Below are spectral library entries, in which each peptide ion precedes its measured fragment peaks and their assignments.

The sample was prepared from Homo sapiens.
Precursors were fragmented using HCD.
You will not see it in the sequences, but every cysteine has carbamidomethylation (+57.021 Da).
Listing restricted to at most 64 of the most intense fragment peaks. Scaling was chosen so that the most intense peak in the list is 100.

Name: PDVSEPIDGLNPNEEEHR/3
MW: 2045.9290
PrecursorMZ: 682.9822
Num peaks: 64
120.082 6
136.076 13
147.113 4
175.118 5 y1
183.150 7
185.092 7 a2
212.102 6 internal NP
213.087 58 b2
216.098 6
225.042 4
228.134 6 internal LN
239.094 7
242.149 7
256.004 4
256.129 6
270.018 4
284.009 22
312.154 17 b3
315.040 6
326.171 14 internal PID
355.070 13
355.196 4
359.029 12
383.191 4 internal PIDG
399.184 4 b4
400.181 4 internal DGLN
411.150 4
429.089 15
435.225 4
453.979 5
455.703 31 y7++
460.238 4
471.988 21
495.691 5
496.992 13
504.210 5 y8-NH3++
507.967 24
510.217 4 b5-H2O
512.725 6 y8++
521.973 6
528.231 23 b5
539.006 5
570.263 6 y4
581.249 4
583.367 5
610.319 6 internal PIDGLN
611.311 4
625.840 5
681.293 4 y5-H2O
699.297 6 y5
738.366 4 b7
747.414 4
760.364 21 y13++
760.862 26 y13++ iso1
816.372 5 y14-NH3++
837.432 4
892.402 5 b9-H2O
910.403 100 b9
970.479 6
970.726 5
1024.444 18 y8
1104.572 4
1293.974 4
1309.592 4 y11
ID confidence: 0.99